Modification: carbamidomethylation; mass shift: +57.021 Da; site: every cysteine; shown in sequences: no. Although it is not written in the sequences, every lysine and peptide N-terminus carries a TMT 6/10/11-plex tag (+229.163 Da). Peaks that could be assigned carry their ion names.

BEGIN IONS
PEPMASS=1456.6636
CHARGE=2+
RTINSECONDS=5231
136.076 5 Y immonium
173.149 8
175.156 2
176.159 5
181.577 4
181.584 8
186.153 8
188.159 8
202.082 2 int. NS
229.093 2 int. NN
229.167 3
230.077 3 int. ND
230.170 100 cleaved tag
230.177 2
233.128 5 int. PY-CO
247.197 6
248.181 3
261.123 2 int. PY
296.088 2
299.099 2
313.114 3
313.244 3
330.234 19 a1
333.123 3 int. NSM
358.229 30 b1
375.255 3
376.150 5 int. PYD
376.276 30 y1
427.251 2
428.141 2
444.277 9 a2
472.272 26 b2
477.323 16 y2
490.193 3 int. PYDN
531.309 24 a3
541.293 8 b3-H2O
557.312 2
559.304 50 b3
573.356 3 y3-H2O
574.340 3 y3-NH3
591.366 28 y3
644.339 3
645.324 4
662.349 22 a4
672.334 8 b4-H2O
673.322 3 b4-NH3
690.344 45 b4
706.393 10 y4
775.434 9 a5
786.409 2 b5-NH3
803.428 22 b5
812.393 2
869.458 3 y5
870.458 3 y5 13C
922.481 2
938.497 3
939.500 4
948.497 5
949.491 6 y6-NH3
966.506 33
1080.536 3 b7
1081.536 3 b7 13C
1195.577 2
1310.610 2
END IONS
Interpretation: QNSMIYNNDS[Phospho]QDNIPYDNTK - 95%
Error: +0.9 ppm; Share of listed intensity explained: 79%; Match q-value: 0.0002; Organism: Plasmodium falciparum

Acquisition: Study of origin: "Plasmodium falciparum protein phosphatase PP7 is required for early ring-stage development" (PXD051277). The material is from Plasmodium falciparum 3D7. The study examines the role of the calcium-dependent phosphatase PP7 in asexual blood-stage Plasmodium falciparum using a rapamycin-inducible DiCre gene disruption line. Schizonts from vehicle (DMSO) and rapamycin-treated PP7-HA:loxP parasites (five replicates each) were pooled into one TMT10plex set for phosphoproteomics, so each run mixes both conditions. Sample details: strain: 3D7 DiCre PP7-HA:loxP; material: schizonts (saponin-lysed parasite pellet); medium: RPMI 1640 with Albumax II in human erythrocytes; extract: SMOAC phosphopeptide enrichment, basic reversed-phase fractionation; tmt channels: vehicle (DMSO) vs rapamycin-induced PP7 disruption, 5 each; fraction: fraction 4. The peptides come from proteins digested with trypsin. The measurements used Orbitrap Eclipse as the mass spectrometer and HCD for fragmentation.